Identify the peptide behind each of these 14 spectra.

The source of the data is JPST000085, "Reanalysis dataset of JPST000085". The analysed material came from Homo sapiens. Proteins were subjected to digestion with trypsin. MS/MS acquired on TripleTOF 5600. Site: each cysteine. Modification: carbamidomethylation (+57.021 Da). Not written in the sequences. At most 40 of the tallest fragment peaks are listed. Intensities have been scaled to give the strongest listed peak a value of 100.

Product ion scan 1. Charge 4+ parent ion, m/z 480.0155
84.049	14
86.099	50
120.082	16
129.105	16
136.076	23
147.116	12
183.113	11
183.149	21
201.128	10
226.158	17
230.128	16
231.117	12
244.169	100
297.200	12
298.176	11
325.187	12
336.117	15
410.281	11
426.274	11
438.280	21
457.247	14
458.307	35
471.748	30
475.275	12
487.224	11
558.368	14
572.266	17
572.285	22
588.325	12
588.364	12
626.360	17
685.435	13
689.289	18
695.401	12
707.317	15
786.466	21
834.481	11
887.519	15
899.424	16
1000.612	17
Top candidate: GSYGDLGGPIITTQVTIPK - 90%
From protein: Heterogeneous nuclear ribonucleoprotein K (HNRNPK, P61978); Protein's organism: Homo sapiens
Identified fragments:
84.049	14	unknown
86.099	50	imm L/I
120.082	16	unknown
129.105	16	y1-H2O
136.076	23	imm Y
147.116	12	y1
183.113	11	unknown
183.149	21	unknown
201.128	10	unknown
226.158	17	y2-H2O
230.128	16	unknown
231.117	12	unknown
244.169	100	y2
297.200	12	unknown
298.176	11	unknown
325.187	12	LGGP internal
336.117	15	unknown
410.281	11	unknown
426.274	11	unknown
438.280	21	unknown
457.247	14	unknown
458.307	35	y4
471.748	30	unknown
475.275	12	unknown
487.224	11	unknown
558.368	14	unknown
572.266	17	unknown
572.285	22	unknown
588.325	12	unknown
588.364	12	unknown
626.360	17	unknown
685.435	13	y6
689.289	18	b8-H2O
695.401	12	unknown
707.317	15	b8
786.466	21	y7
834.481	11	unknown
887.519	15	y8
899.424	16	b10-H2O
1000.612	17	y9

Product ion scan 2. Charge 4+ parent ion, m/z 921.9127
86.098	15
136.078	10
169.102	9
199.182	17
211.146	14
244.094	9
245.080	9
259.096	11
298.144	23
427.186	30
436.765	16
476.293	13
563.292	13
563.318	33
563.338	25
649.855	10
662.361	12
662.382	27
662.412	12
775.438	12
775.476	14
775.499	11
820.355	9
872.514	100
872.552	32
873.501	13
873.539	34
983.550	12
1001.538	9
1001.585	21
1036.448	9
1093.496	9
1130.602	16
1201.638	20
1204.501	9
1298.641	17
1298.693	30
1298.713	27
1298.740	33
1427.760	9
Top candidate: LISDFEDTDGEGGAYTDNELDEPAEEPLVSSITR - 90%
From protein: Tight junction protein 2 (TJP2, Q9UDY2); Protein's organism: Homo sapiens
Identified fragments:
86.098	15	imm L/I
136.078	10	imm Y
169.102	9	unknown
199.182	17	a2
211.146	14	PL internal
244.094	9	NE internal
245.080	9	unknown
259.096	11	unknown
298.144	23	unknown
427.186	30	unknown
436.765	16	y8++
476.293	13	unknown
563.292	13	unknown
563.318	33	y5
563.338	25	unknown
649.855	10	y12++
662.361	12	unknown
662.382	27	y6
662.412	12	unknown
775.438	12	unknown
775.476	14	y7
775.499	11	unknown
820.355	9	unknown
872.514	100	y8
872.552	32	unknown
873.501	13	unknown
873.539	34	unknown
983.550	12	y9-H2O
1001.538	9	unknown
1001.585	21	unknown
1036.448	9	b9
1093.496	9	unknown
1130.602	16	y10
1201.638	20	y11
1204.501	9	b11-H2O
1298.641	17	unknown
1298.693	30	y12
1298.713	27	unknown
1298.740	33	unknown
1427.760	9	y13

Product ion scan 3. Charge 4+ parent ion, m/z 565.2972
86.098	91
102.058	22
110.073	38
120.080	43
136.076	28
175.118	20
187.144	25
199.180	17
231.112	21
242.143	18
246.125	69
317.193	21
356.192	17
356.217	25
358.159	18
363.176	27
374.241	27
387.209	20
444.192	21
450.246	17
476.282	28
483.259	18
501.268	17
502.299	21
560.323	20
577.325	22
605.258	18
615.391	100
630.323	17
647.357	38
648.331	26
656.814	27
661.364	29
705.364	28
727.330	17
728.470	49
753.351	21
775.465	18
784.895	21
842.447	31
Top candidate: CLLNTSNHSGVEAFIIQNIK - 90%
From protein: Glomulin (GLMN, Q92990); Protein's organism: Homo sapiens
Identified fragments:
86.098	91	imm L/I
102.058	22	unknown
110.073	38	imm H
120.080	43	imm F
136.076	28	unknown
175.118	20	unknown
187.144	25	unknown
199.180	17	unknown
231.112	21	unknown
242.143	18	unknown
246.125	69	a2
317.193	21	unknown
356.192	17	IQN internal
356.217	25	y6-NH3++
358.159	18	unknown
363.176	27	unknown
374.241	27	y3
387.209	20	b3
444.192	21	unknown
450.246	17	unknown
476.282	28	unknown
483.259	18	unknown
501.268	17	unknown
502.299	21	y4
560.323	20	unknown
577.325	22	unknown
605.258	18	unknown
615.391	100	y5
630.323	17	unknown
647.357	38	unknown
648.331	26	unknown
656.814	27	b12++
661.364	29	unknown
705.364	28	unknown
727.330	17	unknown
728.470	49	y6
753.351	21	unknown
775.465	18	unknown
784.895	21	unknown
842.447	31	unknown

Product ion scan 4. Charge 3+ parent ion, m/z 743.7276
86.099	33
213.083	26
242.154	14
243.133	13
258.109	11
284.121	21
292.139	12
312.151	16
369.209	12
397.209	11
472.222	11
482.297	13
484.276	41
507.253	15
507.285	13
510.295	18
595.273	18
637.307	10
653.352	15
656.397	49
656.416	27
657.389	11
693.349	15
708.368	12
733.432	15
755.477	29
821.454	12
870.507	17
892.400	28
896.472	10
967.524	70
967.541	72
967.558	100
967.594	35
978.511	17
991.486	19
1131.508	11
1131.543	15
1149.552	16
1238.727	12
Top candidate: GAIETYQEVASLPDVPADLLK - 90%
From protein: Aspartyl/asparaginyl beta-hydroxylase (ASPH, Q12797); Protein's organism: Homo sapiens
Identified fragments:
86.099	33	imm L/I
213.083	26	unknown
242.154	14	b3
243.133	13	unknown
258.109	11	unknown
284.121	21	unknown
292.139	12	unknown
312.151	16	unknown
369.209	12	unknown
397.209	11	PADL internal
472.222	11	unknown
482.297	13	unknown
484.276	41	y9++
507.253	15	unknown
507.285	13	unknown
510.295	18	PADLL internal
595.273	18	PDVPAD internal
637.307	10	unknown
653.352	15	unknown
656.397	49	y6
656.416	27	unknown
657.389	11	unknown
693.349	15	unknown
708.368	12	unknown
733.432	15	unknown
755.477	29	y7
821.454	12	unknown
870.507	17	y8
892.400	28	b8
896.472	10	unknown
967.524	70	unknown
967.541	72	y9
967.558	100	unknown
967.594	35	unknown
978.511	17	unknown
991.486	19	b9
1131.508	11	unknown
1131.543	15	b11-H2O
1149.552	16	b11
1238.727	12	y12

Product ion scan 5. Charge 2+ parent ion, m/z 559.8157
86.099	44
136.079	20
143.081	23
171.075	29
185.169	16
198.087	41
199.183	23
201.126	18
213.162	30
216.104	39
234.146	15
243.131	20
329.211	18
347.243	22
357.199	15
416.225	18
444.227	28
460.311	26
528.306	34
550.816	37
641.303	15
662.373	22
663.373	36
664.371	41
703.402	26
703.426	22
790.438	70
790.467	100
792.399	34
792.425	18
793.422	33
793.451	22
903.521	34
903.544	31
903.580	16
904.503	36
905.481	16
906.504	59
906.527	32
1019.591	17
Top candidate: TLELIDISSK - 90%
From protein: Oxygen-regulated protein 1 (RP1, P56715); Protein's organism: Homo sapiens
Identified fragments:
86.099	44	imm L/I
136.079	20	unknown
143.081	23	unknown
171.075	29	unknown
185.169	16	unknown
198.087	41	unknown
199.183	23	unknown
201.126	18	unknown
213.162	30	unknown
216.104	39	unknown
234.146	15	y2
243.131	20	unknown
329.211	18	unknown
347.243	22	unknown
357.199	15	unknown
416.225	18	unknown
444.227	28	unknown
460.311	26	unknown
528.306	34	unknown
550.816	37	prec-H2O++
641.303	15	unknown
662.373	22	y6
663.373	36	unknown
664.371	41	unknown
703.402	26	unknown
703.426	22	unknown
790.438	70	unknown
790.467	100	unknown
792.399	34	unknown
792.425	18	unknown
793.422	33	unknown
793.451	22	unknown
903.521	34	unknown
903.544	31	unknown
903.580	16	unknown
904.503	36	y8
905.481	16	unknown
906.504	59	unknown
906.527	32	unknown
1019.591	17	unknown

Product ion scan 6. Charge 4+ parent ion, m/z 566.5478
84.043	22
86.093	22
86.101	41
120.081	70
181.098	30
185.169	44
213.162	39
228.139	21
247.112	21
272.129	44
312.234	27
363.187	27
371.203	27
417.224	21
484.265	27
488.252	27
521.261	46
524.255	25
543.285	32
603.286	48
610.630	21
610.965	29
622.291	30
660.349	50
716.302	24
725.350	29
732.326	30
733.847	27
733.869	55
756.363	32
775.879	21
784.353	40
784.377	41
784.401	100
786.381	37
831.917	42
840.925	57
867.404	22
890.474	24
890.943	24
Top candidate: GDVVIVLTGWRPGSGFTNTMR - 90%
From protein: Pyruvate kinase PKM (PKM, P14618); Protein's organism: Homo sapiens
Identified fragments:
84.043	22	unknown
86.093	22	unknown
86.101	41	unknown
120.081	70	imm F
181.098	30	unknown
185.169	44	unknown
213.162	39	unknown
228.139	21	unknown
247.112	21	unknown
272.129	44	b3
312.234	27	unknown
363.187	27	unknown
371.203	27	unknown
417.224	21	unknown
484.265	27	unknown
488.252	27	unknown
521.261	46	unknown
524.255	25	unknown
543.285	32	unknown
603.286	48	y11-H2O++
610.630	21	unknown
610.965	29	unknown
622.291	30	y5
660.349	50	unknown
716.302	24	unknown
725.350	29	y13-NH3++
732.326	30	unknown
733.847	27	y13++
733.869	55	unknown
756.363	32	unknown
775.879	21	unknown
784.353	40	unknown
784.377	41	y14++
784.401	100	unknown
786.381	37	unknown
831.917	42	y15-H2O++
840.925	57	y15++
867.404	22	unknown
890.474	24	unknown
890.943	24	unknown

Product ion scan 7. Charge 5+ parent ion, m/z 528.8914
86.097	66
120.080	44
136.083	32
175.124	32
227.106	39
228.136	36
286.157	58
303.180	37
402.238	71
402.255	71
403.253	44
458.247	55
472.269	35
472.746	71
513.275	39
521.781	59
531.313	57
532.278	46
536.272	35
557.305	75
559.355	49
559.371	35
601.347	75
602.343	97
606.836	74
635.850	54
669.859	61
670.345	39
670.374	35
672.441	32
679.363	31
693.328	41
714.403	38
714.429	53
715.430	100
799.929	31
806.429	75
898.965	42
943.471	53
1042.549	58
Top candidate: AEVQHQLHVAVGSLQESILAQVQR - 90%
From protein: Enhancer of mRNA-decapping protein 4 (EDC4, Q6P2E9); Protein's organism: Homo sapiens
Identified fragments:
86.097	66	imm L/I
120.080	44	unknown
136.083	32	unknown
175.124	32	y1
227.106	39	unknown
228.136	36	VQ internal
286.157	58	y2-NH3
303.180	37	y2
402.238	71	y3
402.255	71	unknown
403.253	44	unknown
458.247	55	unknown
472.269	35	unknown
472.746	71	unknown
513.275	39	y4-NH3
521.781	59	b9++
531.313	57	unknown
532.278	46	unknown
536.272	35	unknown
557.305	75	b10++
559.355	49	unknown
559.371	35	unknown
601.347	75	y5
602.343	97	unknown
606.836	74	b11++
635.850	54	unknown
669.859	61	b13-H2O++
670.345	39	b13-NH3++
670.374	35	unknown
672.441	32	unknown
679.363	31	unknown
693.328	41	b6
714.403	38	unknown
714.429	53	y6
715.430	100	unknown
799.929	31	unknown
806.429	75	b7
898.965	42	b17-NH3++
943.471	53	b8
1042.549	58	b9

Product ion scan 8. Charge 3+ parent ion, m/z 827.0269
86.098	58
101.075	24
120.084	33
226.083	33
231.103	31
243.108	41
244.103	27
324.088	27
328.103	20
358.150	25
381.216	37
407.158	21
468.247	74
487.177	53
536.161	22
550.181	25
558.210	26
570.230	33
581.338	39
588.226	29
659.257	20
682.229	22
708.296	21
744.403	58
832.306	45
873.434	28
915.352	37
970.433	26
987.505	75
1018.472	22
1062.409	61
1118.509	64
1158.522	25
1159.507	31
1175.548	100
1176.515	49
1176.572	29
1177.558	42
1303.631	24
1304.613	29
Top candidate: NQDETEDTELQGMNEYLSSFK isolated at M+1 - 90%
Identified fragments:
86.098	58	imm L/I
101.075	24	unknown
120.084	33	imm F
226.083	33	b2-NH3
231.103	31	unknown
243.108	41	b2
244.103	27	unknown
324.088	27	unknown
328.103	20	unknown
358.150	25	unknown
381.216	37	y3
407.158	21	NEY internal
468.247	74	y4
487.177	53	b4
536.161	22	unknown
550.181	25	unknown
558.210	26	unknown
570.230	33	unknown
581.338	39	y5
588.226	29	b5
659.257	20	unknown
682.229	22	unknown
708.296	21	unknown
744.403	58	y6
832.306	45	b7
873.434	28	y7
915.352	37	unknown
970.433	26	y8-NH3
987.505	75	unknown
1018.472	22	unknown
1062.409	61	unknown
1118.509	64	y9
1158.522	25	y10-NH3
1159.507	31	unknown
1175.548	100	y10
1176.515	49	unknown
1176.572	29	unknown
1177.558	42	unknown
1303.631	24	unknown
1304.613	29	unknown

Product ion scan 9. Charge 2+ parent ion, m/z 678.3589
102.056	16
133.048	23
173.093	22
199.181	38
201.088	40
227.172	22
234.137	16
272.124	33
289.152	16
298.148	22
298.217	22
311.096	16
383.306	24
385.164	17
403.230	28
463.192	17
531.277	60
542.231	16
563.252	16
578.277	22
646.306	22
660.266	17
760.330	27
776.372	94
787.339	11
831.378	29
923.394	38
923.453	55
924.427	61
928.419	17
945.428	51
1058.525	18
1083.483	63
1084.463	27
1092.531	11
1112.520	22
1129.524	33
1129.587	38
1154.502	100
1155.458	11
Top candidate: LIAINANDPEASK - 99%
From protein: Inorganic pyrophosphatase 2, mitochondrial (PPA2, Q9H2U2); Protein's organism: Homo sapiens
Identified fragments:
102.056	16	imm E
133.048	23	unknown
173.093	22	unknown
199.181	38	a2
201.088	40	unknown
227.172	22	b2
234.137	16	unknown
272.124	33	unknown
289.152	16	unknown
298.148	22	unknown
298.217	22	b3
311.096	16	unknown
383.306	24	unknown
385.164	17	unknown
403.230	28	unknown
463.192	17	unknown
531.277	60	y5
542.231	16	unknown
563.252	16	unknown
578.277	22	unknown
646.306	22	y6
660.266	17	unknown
760.330	27	unknown
776.372	94	unknown
787.339	11	unknown
831.378	29	y8
923.394	38	unknown
923.453	55	unknown
924.427	61	unknown
928.419	17	y9-NH3
945.428	51	y9
1058.525	18	y10
1083.483	63	unknown
1084.463	27	unknown
1092.531	11	unknown
1112.520	22	y11-NH3
1129.524	33	unknown
1129.587	38	unknown
1154.502	100	unknown
1155.458	11	unknown

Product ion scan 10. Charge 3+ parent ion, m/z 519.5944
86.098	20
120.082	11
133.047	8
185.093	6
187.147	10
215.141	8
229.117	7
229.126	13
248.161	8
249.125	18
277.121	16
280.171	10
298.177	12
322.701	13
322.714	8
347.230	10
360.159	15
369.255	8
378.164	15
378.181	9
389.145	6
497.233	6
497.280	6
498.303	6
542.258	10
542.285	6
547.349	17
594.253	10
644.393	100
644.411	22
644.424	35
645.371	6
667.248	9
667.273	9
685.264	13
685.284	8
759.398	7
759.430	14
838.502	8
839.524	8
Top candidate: FETFCLDPSLVTK - 99%
From protein: Signal recognition particle subunit SRP68 (SRP68, Q9UHB9); Protein's organism: Homo sapiens
Identified fragments:
86.098	20	imm L/I
120.082	11	imm F
133.047	8	unknown
185.093	6	PS internal
187.147	10	unknown
215.141	8	unknown
229.117	7	LD internal
229.126	13	unknown
248.161	8	y2
249.125	18	a2
277.121	16	b2
280.171	10	unknown
298.177	12	PSL internal
322.701	13	y6++
322.714	8	unknown
347.230	10	y3
360.159	15	b3-H2O
369.255	8	unknown
378.164	15	b3
378.181	9	unknown
389.145	6	unknown
497.233	6	unknown
497.280	6	unknown
498.303	6	unknown
542.258	10	unknown
542.285	6	unknown
547.349	17	y5
594.253	10	unknown
644.393	100	y6
644.411	22	unknown
644.424	35	unknown
645.371	6	unknown
667.248	9	b5-H2O
667.273	9	unknown
685.264	13	b5
685.284	8	unknown
759.398	7	unknown
759.430	14	y7
838.502	8	unknown
839.524	8	unknown

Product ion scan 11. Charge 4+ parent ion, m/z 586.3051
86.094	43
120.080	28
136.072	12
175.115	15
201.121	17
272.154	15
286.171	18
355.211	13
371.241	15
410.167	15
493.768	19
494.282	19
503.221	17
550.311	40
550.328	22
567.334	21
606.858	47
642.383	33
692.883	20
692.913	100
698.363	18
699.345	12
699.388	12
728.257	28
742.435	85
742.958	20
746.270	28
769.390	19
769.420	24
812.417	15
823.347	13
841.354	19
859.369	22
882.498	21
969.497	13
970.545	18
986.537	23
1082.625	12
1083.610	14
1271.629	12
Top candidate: DGPSAGCTIVTALLSLAMGRPVR - 90%
From protein: Lon protease homolog, mitochondrial (LONP1, P36776); Protein's organism: Homo sapiens
Identified fragments:
86.094	43	imm L/I
120.080	28	unknown
136.072	12	unknown
175.115	15	y1
201.121	17	VT internal
272.154	15	unknown
286.171	18	unknown
355.211	13	unknown
371.241	15	y3
410.167	15	b5-H2O
493.768	19	unknown
494.282	19	unknown
503.221	17	unknown
550.311	40	unknown
550.328	22	y10++
567.334	21	y5-NH3
606.858	47	y11++
642.383	33	y12++
692.883	20	unknown
692.913	100	y13++
698.363	18	y6-NH3
699.345	12	unknown
699.388	12	unknown
728.257	28	b8-H2O
742.435	85	y14++
742.958	20	unknown
746.270	28	b8
769.390	19	unknown
769.420	24	y7-NH3
812.417	15	unknown
823.347	13	unknown
841.354	19	b9-H2O
859.369	22	b9
882.498	21	y8-NH3
969.497	13	unknown
970.545	18	unknown
986.537	23	y9
1082.625	12	y10-NH3
1083.610	14	unknown
1271.629	12	unknown

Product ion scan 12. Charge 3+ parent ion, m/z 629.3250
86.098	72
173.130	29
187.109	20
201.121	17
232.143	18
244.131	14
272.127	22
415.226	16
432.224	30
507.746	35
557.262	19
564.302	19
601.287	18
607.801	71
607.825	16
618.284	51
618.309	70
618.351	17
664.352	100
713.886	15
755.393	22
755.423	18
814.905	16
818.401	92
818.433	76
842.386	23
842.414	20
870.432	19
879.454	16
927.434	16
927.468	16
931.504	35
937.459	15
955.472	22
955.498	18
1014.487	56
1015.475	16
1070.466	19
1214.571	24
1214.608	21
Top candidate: VSIDPESNIISIWNNGK - 90%
From protein: DNA topoisomerase 2-beta (TOP2B, Q02880); Protein's organism: Homo sapiens
Identified fragments:
86.098	72	imm L/I
173.130	29	unknown
187.109	20	b2
201.121	17	unknown
232.143	18	unknown
244.131	14	unknown
272.127	22	unknown
415.226	16	b4
432.224	30	y4
507.746	35	unknown
557.262	19	unknown
564.302	19	unknown
601.287	18	y5-NH3
607.801	71	unknown
607.825	16	unknown
618.284	51	unknown
618.309	70	y5
618.351	17	unknown
664.352	100	unknown
713.886	15	unknown
755.393	22	unknown
755.423	18	unknown
814.905	16	unknown
818.401	92	y7
818.433	76	unknown
842.386	23	b8
842.414	20	unknown
870.432	19	unknown
879.454	16	unknown
927.434	16	unknown
927.468	16	unknown
931.504	35	y8
937.459	15	b9-H2O
955.472	22	b9
955.498	18	unknown
1014.487	56	unknown
1015.475	16	unknown
1070.466	19	unknown
1214.571	24	unknown
1214.608	21	unknown

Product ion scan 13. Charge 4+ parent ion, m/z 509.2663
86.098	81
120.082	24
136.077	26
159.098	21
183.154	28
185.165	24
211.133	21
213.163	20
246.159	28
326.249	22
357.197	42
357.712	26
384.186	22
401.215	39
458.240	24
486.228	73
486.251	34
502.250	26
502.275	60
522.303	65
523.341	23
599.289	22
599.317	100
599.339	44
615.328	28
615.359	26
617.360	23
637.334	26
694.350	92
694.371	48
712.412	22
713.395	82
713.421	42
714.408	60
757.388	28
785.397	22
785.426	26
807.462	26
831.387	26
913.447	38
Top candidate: RAEEIWQQSVIGDYLAR - 99%
From protein: Nucleolar transcription factor 1 (UBTF, P17480); Protein's organism: Homo sapiens
Identified fragments:
86.098	81	imm L/I
120.082	24	unknown
136.077	26	imm Y
159.098	21	unknown
183.154	28	unknown
185.165	24	unknown
211.133	21	unknown
213.163	20	unknown
246.159	28	y2
326.249	22	unknown
357.197	42	unknown
357.712	26	unknown
384.186	22	unknown
401.215	39	unknown
458.240	24	a4
486.228	73	b4
486.251	34	unknown
502.250	26	unknown
502.275	60	unknown
522.303	65	y4
523.341	23	unknown
599.289	22	unknown
599.317	100	b5
599.339	44	unknown
615.328	28	unknown
615.359	26	unknown
617.360	23	unknown
637.334	26	y5
694.350	92	y6
694.371	48	unknown
712.412	22	unknown
713.395	82	unknown
713.421	42	unknown
714.408	60	unknown
757.388	28	unknown
785.397	22	b6
785.426	26	unknown
807.462	26	unknown
831.387	26	unknown
913.447	38	b7

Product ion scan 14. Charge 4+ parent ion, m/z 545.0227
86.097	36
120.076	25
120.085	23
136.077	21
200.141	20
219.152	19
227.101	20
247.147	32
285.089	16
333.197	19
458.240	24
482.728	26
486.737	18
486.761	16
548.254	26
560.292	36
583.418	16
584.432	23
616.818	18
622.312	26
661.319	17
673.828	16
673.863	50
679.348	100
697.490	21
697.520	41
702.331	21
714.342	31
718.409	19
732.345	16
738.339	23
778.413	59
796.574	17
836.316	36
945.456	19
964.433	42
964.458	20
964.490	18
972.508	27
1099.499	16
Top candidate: VFWDPSVNLFGHVGSTTASR - 99%
From protein: Lysine-specific histone demethylase 1A (KDM1A, O60341); Protein's organism: Homo sapiens
Identified fragments:
86.097	36	imm L/I
120.076	25	unknown
120.085	23	imm F
136.077	21	unknown
200.141	20	unknown
219.152	19	a2
227.101	20	unknown
247.147	32	b2
285.089	16	unknown
333.197	19	y3
458.240	24	y9++
482.728	26	unknown
486.737	18	unknown
486.761	16	y10++
548.254	26	b4
560.292	36	y11++
583.418	16	unknown
584.432	23	unknown
616.818	18	y12++
622.312	26	y6
661.319	17	y7-H2O
673.828	16	unknown
673.863	50	y13++
679.348	100	y7
697.490	21	unknown
697.520	41	unknown
702.331	21	unknown
714.342	31	b6-H2O
718.409	19	unknown
732.345	16	b6
738.339	23	unknown
778.413	59	y8
796.574	17	unknown
836.316	36	unknown
945.456	19	b8
964.433	42	unknown
964.458	20	unknown
964.490	18	unknown
972.508	27	y10
1099.499	16	unknown